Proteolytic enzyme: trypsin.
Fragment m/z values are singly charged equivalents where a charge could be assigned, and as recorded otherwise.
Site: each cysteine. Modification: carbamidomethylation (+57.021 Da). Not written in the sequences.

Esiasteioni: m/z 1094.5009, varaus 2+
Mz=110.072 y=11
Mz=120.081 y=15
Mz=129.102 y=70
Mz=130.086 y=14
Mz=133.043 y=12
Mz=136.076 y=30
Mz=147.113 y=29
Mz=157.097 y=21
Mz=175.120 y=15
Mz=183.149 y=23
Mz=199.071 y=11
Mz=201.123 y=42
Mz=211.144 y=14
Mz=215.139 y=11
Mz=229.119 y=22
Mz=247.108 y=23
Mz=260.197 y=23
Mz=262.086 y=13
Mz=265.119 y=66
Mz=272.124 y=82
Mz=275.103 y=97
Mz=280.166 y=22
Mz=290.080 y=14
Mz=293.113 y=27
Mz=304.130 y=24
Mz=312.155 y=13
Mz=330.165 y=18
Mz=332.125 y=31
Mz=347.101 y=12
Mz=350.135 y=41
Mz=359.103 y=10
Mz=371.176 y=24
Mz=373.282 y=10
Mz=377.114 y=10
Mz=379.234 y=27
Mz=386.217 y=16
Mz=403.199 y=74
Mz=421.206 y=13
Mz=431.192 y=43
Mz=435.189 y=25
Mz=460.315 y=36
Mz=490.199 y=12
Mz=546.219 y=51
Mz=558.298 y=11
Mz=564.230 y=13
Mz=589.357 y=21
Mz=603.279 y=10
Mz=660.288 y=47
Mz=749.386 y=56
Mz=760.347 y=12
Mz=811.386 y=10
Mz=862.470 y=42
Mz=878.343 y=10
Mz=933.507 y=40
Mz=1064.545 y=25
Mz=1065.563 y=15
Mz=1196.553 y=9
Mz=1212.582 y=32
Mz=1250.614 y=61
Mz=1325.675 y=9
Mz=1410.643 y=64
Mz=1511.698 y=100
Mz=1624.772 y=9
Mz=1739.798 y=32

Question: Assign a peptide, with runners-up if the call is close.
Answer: EYGVDITCGEMALCESLLK [high, 99%]

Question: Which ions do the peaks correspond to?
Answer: y1-H2O at 129.102, y1-NH3 at 130.086, imm. C(cam) at 133.043, imm. Y at 136.076, y1 at 147.113, internal GV at 157.097, internal SL at 201.123, internal IT at 215.139, internal DI at 229.119, y2 at 260.197, internal TC at 262.086, a2 at 265.119, internal GVD at 272.124, b2-H2O at 275.103, internal CE at 290.080, b2 at 293.113, internal DIT-H2O at 312.155, internal DIT at 330.165, b3-H2O at 332.125, internal CGE at 347.101, b3 at 350.135, internal CES-H2O at 359.103, y3 at 373.282, internal CES at 377.114, b4-H2O at 431.192, internal YGVD at 435.189, y4 at 460.315, internal DITC at 490.199, b5-H2O at 546.219, b5 at 564.230, y5 at 589.357, y6 at 749.386, b7-H2O at 760.347, y7 at 862.470, y8 at 933.507, y9 at 1064.545, y11 at 1250.614, y12 at 1410.643, y13 at 1511.698, y14 at 1624.772, y15 at 1739.798

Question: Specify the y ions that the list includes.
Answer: y1, y2, y3, y4, y5, y6, y7, y8, y9, y11, y12, y13, y14 and y15.

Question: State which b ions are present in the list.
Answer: b2, b3 and b5.

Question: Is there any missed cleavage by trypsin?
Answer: There are none.